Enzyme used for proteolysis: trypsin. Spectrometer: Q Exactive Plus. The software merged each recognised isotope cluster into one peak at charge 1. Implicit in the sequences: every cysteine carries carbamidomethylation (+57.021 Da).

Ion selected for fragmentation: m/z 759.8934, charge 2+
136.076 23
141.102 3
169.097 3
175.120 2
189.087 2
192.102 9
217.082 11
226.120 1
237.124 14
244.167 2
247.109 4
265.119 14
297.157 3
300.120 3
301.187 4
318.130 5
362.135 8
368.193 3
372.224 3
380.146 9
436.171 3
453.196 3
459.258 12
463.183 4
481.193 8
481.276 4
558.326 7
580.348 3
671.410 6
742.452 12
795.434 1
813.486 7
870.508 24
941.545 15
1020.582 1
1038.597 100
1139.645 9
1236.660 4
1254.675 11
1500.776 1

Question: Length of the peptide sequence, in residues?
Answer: Residues: 16.

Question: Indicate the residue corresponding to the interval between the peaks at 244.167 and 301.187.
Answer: Taking the difference yields 57.020, in agreement with glycine (G), residue mass 57.021.

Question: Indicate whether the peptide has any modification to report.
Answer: Negative.

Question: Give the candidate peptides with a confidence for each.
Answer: YTDTPAGAALVSAGPK
Confidence: 99%

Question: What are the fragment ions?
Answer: y2 at 244.167 | y3 at 301.187 | y4 at 372.224 | y5 at 459.258 | y6 at 558.326 | y7 at 671.410 | y8 at 742.452 | y9 at 813.486 | y10 at 870.508 | y11 at 941.545 | y12 at 1038.597 | y13 at 1139.645 | y14 at 1254.675 | b2 at 265.119 | b3 at 380.146 | b4 at 481.193 | y12-H2O at 1020.582 | y14-H2O at 1236.660 | b2-H2O at 247.109 | b3-H2O at 362.135 | b4-H2O at 463.183 | a2 at 237.124 | a4 at 453.196 | internal-PA-CO at 141.102 | internal-PA at 169.097 | internal-TD-CO at 189.087 | internal-TD at 217.082 | internal-PAG at 226.120 | internal-PAGA at 297.157 | internal-TDT-H2O at 300.120 | internal-TDT at 318.130 | internal-PAGAA at 368.193 | internal-PAGAAL at 481.276 | imm. Y at 136.076

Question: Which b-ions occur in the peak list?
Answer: b2, b3 and b4.